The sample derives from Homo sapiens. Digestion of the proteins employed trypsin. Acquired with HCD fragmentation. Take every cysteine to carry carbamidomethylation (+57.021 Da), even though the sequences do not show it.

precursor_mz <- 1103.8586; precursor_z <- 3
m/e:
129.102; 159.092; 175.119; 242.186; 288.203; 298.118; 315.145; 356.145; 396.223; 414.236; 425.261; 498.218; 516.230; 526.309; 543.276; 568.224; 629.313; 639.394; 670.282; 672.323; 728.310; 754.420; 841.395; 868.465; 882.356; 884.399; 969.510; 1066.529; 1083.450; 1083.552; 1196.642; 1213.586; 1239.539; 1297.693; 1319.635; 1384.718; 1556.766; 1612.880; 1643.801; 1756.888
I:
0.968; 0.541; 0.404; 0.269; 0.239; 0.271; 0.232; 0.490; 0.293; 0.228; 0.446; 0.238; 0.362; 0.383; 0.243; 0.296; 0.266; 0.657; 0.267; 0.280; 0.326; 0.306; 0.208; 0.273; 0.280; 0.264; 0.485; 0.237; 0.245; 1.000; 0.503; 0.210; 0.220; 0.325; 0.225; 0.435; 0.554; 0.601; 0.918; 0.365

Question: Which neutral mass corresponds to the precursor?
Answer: With 1.00728 as the proton mass, (m/z − 1.00728) × 3 = 3308.554 Da.

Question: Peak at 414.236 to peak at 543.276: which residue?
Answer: A difference of 129.040 is observed; it matches glutamate (E), residue mass 129.043.

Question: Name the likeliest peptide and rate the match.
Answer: {"[Carbamyl]-IKEEEPDPEEWQLSGDSTLNTNDLTHLR": 0.99}

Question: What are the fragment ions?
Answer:
ion	m/z
a1	129.102
W immonium	159.092
y1	175.119
y2	288.203
internal WQ	315.145
internal EEP	356.145
b3-18	396.223
b3	414.236
y3	425.261
internal KEEE	516.230
y4	526.309
b4	543.276
internal PDPEE	568.224
y5	639.394
internal PEEWQ	670.282
b5	672.323
y6	754.420
y7	868.465
b7	884.399
y8	969.510
y9-17	1066.529
y9	1083.552
y10	1196.642
y21(2+)	1213.586
b10	1239.539
y11	1297.693
y23(2+)	1319.635
y12	1384.718
y14	1556.766
y15	1643.801
y16	1756.888

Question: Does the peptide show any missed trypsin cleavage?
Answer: Yes, 1; the enzyme did not cut after K2.

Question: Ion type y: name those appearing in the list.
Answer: y1, y2, y3, y4, y5, y6, y7, y8, y9, y10, y11, y12, y14, y15, y16, y21 and y23.

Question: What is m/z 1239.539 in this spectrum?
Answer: m/z 1239.539 is labelled b10, which refers to the first 10 residues (IKEEEPDPEE), charge 1+.